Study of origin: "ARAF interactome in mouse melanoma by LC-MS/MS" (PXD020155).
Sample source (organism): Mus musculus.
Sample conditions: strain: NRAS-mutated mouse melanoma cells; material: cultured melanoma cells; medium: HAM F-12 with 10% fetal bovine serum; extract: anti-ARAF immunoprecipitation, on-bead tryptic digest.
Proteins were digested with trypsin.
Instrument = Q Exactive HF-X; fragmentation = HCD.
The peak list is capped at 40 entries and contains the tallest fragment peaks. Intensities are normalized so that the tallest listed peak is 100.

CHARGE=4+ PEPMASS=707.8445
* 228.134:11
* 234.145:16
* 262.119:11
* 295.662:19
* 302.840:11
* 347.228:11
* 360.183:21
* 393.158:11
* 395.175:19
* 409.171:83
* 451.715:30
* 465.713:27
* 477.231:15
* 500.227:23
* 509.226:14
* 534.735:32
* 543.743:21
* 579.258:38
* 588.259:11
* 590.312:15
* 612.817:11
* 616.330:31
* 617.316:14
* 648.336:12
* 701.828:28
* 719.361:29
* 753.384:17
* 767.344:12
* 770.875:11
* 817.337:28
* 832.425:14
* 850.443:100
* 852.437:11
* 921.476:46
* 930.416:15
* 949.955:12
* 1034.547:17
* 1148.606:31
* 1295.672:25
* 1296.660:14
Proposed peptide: NRHS[Phospho]LEISSALNMFNIAPHGPDISK - fairly confident
Modifications: phosphorylation on S4; Monoisotopic mass: 2827.3477 Da; Mass error: +0.4 ppm; From protein: E3 ubiquitin-protein ligase MYCBP2 (Mycbp2, Q7TPH6); Protein positions: 3159-3183
Annotated peaks: 228.13 = int LN | 234.15 = y2 | 262.12 = int FN | 295.66 = b5-H3PO4^2 | 347.23 = y3 | 360.18 = b6-H3PO4^2 | 393.16 = int NMF | 409.17 = b6^2 | 465.71 = b7^2 | 477.23 = b4-H3PO4 | 500.23 = b8-H2O^2 | 509.23 = b8^2 | 543.74 = b9-H2O^2 | 579.26 = b10-H2O^2 | 588.26 = b10^2 | 590.31 = b5-H3PO4 | 616.33 = y6 | 648.34 = y12^2 | 701.83 = b12^2 | 719.36 = b6-H3PO4 | 753.38 = y7 | 767.34 = b13^2 | 770.88 = y14^2 | 817.34 = b6 | 832.43 = y8-H2O | 850.44 = y8 | 921.48 = y9 | 930.42 = b7 | 1034.55 = y10 | 1148.61 = y11 | 1295.67 = y12